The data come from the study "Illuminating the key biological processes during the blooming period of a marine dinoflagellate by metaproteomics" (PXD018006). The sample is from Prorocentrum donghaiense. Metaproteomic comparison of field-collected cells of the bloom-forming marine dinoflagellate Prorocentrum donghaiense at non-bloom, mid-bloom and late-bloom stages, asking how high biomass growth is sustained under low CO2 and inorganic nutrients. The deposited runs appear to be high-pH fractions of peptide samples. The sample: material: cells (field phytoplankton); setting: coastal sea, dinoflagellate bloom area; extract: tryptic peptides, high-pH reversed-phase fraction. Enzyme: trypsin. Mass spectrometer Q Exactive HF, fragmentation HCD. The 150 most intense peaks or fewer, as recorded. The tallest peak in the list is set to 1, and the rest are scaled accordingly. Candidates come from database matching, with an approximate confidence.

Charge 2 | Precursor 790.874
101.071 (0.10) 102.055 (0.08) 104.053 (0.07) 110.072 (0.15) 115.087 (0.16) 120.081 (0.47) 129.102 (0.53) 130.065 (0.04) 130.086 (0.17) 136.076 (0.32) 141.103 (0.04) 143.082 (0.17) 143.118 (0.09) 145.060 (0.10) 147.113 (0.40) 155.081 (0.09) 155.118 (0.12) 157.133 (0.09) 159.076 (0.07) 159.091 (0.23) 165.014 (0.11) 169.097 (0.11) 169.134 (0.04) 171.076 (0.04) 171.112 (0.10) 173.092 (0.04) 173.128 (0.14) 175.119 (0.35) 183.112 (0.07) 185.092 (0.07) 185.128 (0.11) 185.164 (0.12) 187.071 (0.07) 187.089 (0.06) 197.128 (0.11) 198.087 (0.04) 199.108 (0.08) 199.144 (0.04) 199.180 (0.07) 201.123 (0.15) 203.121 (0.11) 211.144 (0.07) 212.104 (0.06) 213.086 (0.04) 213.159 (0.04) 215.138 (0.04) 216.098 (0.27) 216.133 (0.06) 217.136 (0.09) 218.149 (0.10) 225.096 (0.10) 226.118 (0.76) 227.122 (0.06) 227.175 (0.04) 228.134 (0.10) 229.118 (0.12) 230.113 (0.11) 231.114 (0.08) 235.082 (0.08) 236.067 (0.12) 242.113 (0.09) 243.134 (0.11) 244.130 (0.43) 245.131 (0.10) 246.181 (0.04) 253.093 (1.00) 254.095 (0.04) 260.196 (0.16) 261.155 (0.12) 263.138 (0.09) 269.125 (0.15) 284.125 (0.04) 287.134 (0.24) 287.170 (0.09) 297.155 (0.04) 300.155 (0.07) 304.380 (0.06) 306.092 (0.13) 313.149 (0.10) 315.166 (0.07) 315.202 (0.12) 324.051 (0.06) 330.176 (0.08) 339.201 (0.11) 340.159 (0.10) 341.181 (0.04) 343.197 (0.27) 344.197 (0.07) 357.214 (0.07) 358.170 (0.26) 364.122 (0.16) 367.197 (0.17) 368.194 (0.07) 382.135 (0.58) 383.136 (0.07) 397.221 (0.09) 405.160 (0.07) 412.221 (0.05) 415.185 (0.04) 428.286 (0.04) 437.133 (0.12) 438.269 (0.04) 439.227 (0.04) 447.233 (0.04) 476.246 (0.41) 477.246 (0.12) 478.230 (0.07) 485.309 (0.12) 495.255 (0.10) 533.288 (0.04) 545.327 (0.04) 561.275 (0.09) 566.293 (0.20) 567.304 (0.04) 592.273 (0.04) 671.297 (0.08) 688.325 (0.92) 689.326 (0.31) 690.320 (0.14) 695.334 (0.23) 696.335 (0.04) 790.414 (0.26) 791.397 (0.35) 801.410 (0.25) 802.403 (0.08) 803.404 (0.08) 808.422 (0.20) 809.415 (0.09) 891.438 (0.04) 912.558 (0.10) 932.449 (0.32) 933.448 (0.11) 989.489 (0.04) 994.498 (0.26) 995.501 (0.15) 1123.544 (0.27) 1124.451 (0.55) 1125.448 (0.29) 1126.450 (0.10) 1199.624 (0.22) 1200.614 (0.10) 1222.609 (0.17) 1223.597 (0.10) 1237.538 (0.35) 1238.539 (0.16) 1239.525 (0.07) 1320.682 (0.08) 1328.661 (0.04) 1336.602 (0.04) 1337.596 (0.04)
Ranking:
- DHEPLWIENWNK: high, 90%
Mods: none
Formula: C73H101N19O21
Calculated monoisotopic mass: 1579.7419 Da
Backbone bonds with an ion: 9 of 11
From protein: NADH dehydrogenase [ubiquinone] 1 beta subcomplex subunit 3 (PCOR1329_LOCUS58887, A0ABN9VNU8)
Position in protein: 29-40
Order not fixed by the main ion series: D1-H2, P4-L5
What each peak is:
102.055 → E immonium
110.072 → H immonium
129.102 → y1-H2O
130.086 → y1-NH3
147.113 → y1
159.091 → W immonium
225.096 → a2
235.082 → b2-H2O
244.130 → y2-NH3
245.131 → y2-NH3 isotope
253.093 → b2
254.095 → b2 isotope
261.155 → y2
364.122 → b3-H2O
382.135 → b3
383.136 → b3 isotope
397.221 → int. PLW
447.233 → y3
477.246 → int. HEPL
561.275 → y4
592.273 → b5
690.320 → y5
803.404 → y6
891.438 → b7
989.489 → y7
1199.624 → y9
1328.661 → y10